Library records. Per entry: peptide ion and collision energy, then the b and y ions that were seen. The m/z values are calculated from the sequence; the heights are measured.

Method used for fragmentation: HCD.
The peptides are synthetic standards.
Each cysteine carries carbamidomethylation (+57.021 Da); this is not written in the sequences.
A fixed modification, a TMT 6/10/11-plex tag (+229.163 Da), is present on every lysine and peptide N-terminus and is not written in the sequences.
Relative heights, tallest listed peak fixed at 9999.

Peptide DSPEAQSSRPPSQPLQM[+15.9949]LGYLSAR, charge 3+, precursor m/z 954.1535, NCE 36
175.119;4499 (y1),
246.156;1000 (y2),
333.188;500 (y3),
345.197;8998 (b1),
432.229;6000 (b2),
446.272;500 (y4),
594.296;9999 (b9^2),
658.325;5000 (b4),
666.357;1500 (y6),
729.362;2500 (b5),
734.865;1000 (b12^2),
779.441;1500 (y7),
798.894;7499 (b13^2),
837.438;1500 (y15^2),
847.421;500 (b14^2),
857.420;3000 (b6),
903.963;3501 (b15^2),
926.476;1000 (y8),
944.452;2500 (b7),
967.992;5000 (b16^2),
1031.484;1500 (b8),
1041.510;1000 (b17^2),
1066.549;1000 (y19^2),
1098.052;500 (b18^2),
1102.068;1000 (y20^2),
1126.563;1000 (b19^2),
1187.585;1000 (b9),
1208.094;500 (b20^2),
1215.116;1500 (y22^2),
1258.632;2500 (y23^2),
1264.672;1500 (y11),
1284.638;2500 (b10),
1673.868;1000 (y15)

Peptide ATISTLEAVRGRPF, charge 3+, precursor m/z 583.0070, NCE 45
166.086;1000 (y1),
263.139;5800 (y2),
301.207;3300 (b1),
401.738;2500 (y7^2),
402.255;9999 (b2),
419.240;700 (y3),
476.262;2700 (y4),
515.339;6098 (b3),
602.371;5600 (b4),
616.841;600 (y11^2),
664.890;700 (b11^2),
673.383;1000 (y12^2),
703.419;5698 (b5),
723.907;1600 (y13^2),
816.503;1300 (b6),
945.545;1200 (b7),
1145.643;700 (y10)

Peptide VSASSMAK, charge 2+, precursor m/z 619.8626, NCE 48
329.239;7797 (b1),
376.276;9999 (y1),
416.271;4499 (b2),
447.313;2400 (y2),
487.308;2800 (b3),
578.353;1200 (y3),
661.372;2800 (b5),
665.385;800 (y4),
752.417;800 (y5),
792.412;500 (b6),
863.449;1000 (b7),
910.487;1700 (y7)

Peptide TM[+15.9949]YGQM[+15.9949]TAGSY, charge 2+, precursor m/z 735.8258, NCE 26
182.081;4799 (y1),
269.113;3000 (y2),
326.135;1300 (y3),
397.172;700 (y4),
478.253;1400 (b2),
641.317;2500 (b3),
698.338;2500 (b4),
826.397;9999 (b5),
973.432;5400 (b6),
1074.480;3701 (b7),
1145.517;6000 (b8),
1202.538;2600 (b9)

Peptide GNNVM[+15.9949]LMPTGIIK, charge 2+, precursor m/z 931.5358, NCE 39
287.192;1300 (b1),
376.276;9599 (y1),
401.235;2099 (b2),
489.360;4899 (y2),
515.278;6098 (b3),
602.444;1000 (y3),
614.346;5600 (b4),
659.465;2800 (y4),
760.513;600 (y5),
761.381;1899 (b5),
857.566;9999 (y6),
874.465;1800 (b6),
988.606;2099 (y7),
1005.506;1500 (b7),
1101.690;1100 (y8),
1248.726;200 (y9),
1260.628;200 (b10),
1373.712;100 (b11)

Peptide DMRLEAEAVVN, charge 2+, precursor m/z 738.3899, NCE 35
133.061;900 (y1),
232.129;700 (y2),
345.197;4899 (b1),
437.736;1300 (b5^2),
473.255;500 (b6^2),
537.776;7402 (b7^2),
573.295;9999 (b8^2),
622.829;7499 (b9^2),
632.339;200 (b3),
672.363;3401 (b10^2),
874.465;300 (b5),
1074.545;1200 (b7),
1131.583;1100 (y10),
1145.582;1600 (b8),
1244.651;1100 (b9)

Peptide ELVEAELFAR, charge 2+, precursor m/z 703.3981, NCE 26
175.119;5000 (y1),
246.156;400 (y2),
359.213;5800 (b1),
393.224;600 (y3),
472.297;3701 (b2),
506.309;7402 (y4),
571.365;3200 (b3),
635.351;400 (y5),
700.408;5297 (b4),
706.388;5200 (y6),
771.445;1999 (b5),
835.431;3200 (y7),
900.488;9999 (b6),
934.499;3798 (y8),
1013.572;5000 (b7),
1047.583;5097 (y9),
1160.640;2500 (b8),
1231.677;2700 (b9)

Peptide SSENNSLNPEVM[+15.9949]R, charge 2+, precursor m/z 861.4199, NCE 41
175.119;7865 (y1),
317.202;4267 (b1),
381.185;533 (y6^2),
404.234;2666 (b2),
421.223;533 (y3),
481.242;267 (y8^2),
533.277;4799 (b3),
647.320;4533 (y5),
761.363;5732 (y6),
848.395;9066 (b6),
961.479;4934 (y8),
1075.522;9999 (y9),
1172.574;400 (b9),
1301.617;1200 (b10),
1400.686;267 (b11)

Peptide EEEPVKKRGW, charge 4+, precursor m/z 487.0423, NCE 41
205.097;1100 (y1),
262.119;500 (y2),
359.213;4199 (b1),
388.242;500 (y4^2),
418.220;500 (y3),
443.624;3899 (y7^3),
488.255;7499 (b2),
509.983;800 (b7^3),
529.652;800 (y9^3),
617.298;9999 (b3),
664.932;1300 (y7^2),
729.453;700 (y8^2),
793.975;1000 (y9^2),
813.419;600 (b5)

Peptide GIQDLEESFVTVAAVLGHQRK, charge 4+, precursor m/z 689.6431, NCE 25
376.276;312 (y1),
399.251;312 (y4^2),
403.586;312 (y9^3),
427.762;1250 (y5^2),
484.304;312 (y6^2),
503.314;469 (y12^3),
533.838;1562 (y7^2),
569.356;3437 (y8^2),
581.347;469 (y14^3),
604.875;7031 (y9^2),
624.362;469 (y15^3),
643.361;1250 (b4),
654.409;3750 (y10^2),
704.933;9999 (y11^2),
754.467;5781 (y12^2),
756.445;1719 (b5),
828.001;1875 (y13^2),
871.517;1250 (y14^2),
885.488;1562 (b6),
936.039;1094 (y15^2),
1000.560;312 (y16^2),
1014.531;1094 (b7),
1101.562;1562 (b8),
1248.631;937 (b9)

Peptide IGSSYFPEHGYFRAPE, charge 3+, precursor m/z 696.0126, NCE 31
148.060;100 (y1),
245.113;2900 (y2),
316.150;500 (y3),
343.254;900 (b1),
400.276;300 (b2),
472.251;600 (y4),
487.308;500 (b3),
488.735;9301 (y8^2),
553.257;400 (y9^2),
574.340;4499 (b4),
601.783;6298 (y10^2),
619.320;1500 (y5),
624.317;1899 (b9^2),
652.827;1200 (b10^2),
675.317;1200 (y11^2),
734.359;300 (b11^2),
737.403;9999 (b5),
782.383;1700 (y6),
807.893;200 (b12^2),
839.405;7499 (y7),
872.392;200 (y15^2),
884.472;6899 (b6),
885.944;200 (b13^2),
921.462;100 (b14^2),
976.464;2400 (y8),
1105.506;800 (y9),
1110.567;2199 (b8),
1202.559;1800 (y10)

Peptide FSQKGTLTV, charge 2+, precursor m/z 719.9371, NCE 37
219.134;1200 (y2),
377.239;3999 (b1),
464.271;1600 (b2),
475.297;2400 (b4^2),
503.808;2300 (b5^2),
531.821;200 (y8^2),
554.332;9999 (b6^2),
592.329;1600 (b3),
610.874;7299 (b7^2),
661.398;4899 (b8^2),
847.545;1000 (y6),
975.604;500 (y7),
1006.609;200 (b5),
1062.636;1999 (y8),
1107.656;200 (b6),
1220.740;100 (b7)

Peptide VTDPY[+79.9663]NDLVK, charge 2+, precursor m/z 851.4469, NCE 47
329.239;5600 (b1),
376.276;7699 (y1),
430.286;2700 (b2),
475.344;2600 (y2),
545.313;9999 (b3),
588.428;2199 (y3),
642.366;200 (b4),
703.455;500 (y4),
817.498;400 (y5),
1060.528;200 (y6),
1114.466;300 (b7)